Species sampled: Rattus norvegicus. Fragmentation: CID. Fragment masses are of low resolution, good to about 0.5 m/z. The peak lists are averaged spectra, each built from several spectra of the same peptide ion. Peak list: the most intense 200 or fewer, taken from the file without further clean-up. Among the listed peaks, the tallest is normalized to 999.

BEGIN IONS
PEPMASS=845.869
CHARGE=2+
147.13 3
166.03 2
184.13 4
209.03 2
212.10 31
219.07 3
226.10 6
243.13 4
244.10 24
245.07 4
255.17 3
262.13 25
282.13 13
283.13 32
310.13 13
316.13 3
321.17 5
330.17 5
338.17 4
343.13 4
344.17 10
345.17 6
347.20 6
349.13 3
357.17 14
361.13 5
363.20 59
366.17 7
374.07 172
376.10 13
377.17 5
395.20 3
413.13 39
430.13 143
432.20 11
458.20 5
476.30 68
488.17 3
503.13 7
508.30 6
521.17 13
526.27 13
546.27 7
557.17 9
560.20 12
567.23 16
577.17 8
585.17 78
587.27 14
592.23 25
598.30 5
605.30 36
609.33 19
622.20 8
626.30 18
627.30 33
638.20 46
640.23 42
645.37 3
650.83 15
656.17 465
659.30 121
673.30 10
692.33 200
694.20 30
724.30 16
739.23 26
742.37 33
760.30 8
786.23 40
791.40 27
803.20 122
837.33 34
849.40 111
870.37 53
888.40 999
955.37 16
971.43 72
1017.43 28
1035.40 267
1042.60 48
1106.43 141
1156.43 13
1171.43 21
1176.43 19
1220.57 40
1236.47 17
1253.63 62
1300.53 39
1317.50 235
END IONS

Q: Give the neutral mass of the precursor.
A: Taking the proton mass 1.00728 off the m/z and then multiplying by 2 gives 1689.723 Da.

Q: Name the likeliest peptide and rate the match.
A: Q(pyro)DM(ox)PNAM(ox)PVSELTDK (high)

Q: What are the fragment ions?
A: 244.10 [y2-H2O], 262.13 [y2], 363.20 [y3], 374.07 [b3], 476.30 [y4], 585.17 [b5], 605.30 [y5], 638.20 [b6-H2O], 656.17 [b6], 659.30 [y12++], 692.33 [y6], 786.23 [b7-NH3], 791.40 [y7], 803.20 [b7], 870.37 [y8-H2O], 888.40 [y8], 971.43 [a9], 1017.43 [y9-H2O], 1035.40 [y9], 1106.43 [y10], 1220.57 [y11], 1317.50 [y12]

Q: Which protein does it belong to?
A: ADP-ribosylation factor 5 (Arf5, P84083), residues 128 to 142.